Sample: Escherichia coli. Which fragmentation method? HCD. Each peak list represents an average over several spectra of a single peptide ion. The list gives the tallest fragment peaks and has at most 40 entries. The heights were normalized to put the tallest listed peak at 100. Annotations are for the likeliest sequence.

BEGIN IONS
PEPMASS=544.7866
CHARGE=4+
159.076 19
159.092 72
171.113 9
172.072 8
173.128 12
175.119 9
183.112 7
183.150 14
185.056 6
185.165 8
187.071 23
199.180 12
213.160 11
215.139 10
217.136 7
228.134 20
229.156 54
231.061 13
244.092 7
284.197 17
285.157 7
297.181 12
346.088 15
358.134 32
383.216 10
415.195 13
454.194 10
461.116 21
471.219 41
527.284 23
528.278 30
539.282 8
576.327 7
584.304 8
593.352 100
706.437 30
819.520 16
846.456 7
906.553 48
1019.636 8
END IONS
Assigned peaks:
159.076: a2
172.072: internal GN
175.119: y1
187.071: b2
228.134: internal NI
231.061: internal DD
244.092: b3
285.157: internal GNI
297.181: y5^2
346.088: internal DDD
358.134: b4
383.216: y3
454.194: b5-NH3
461.116: internal DDDD
471.219: b5
576.327: y5-NH3
584.304: b6
593.352: y5
706.437: y6
819.520: y7
906.553: y8
1019.636: y9
Best candidate: DAGNIIIDDDDISLLPLHAR (confidence 0.99)
Modified residues: none | Formula: C94H154N26O33 | Explained intensity: 59% | Bonds covered: 12 of 19 | Species: Escherichia coli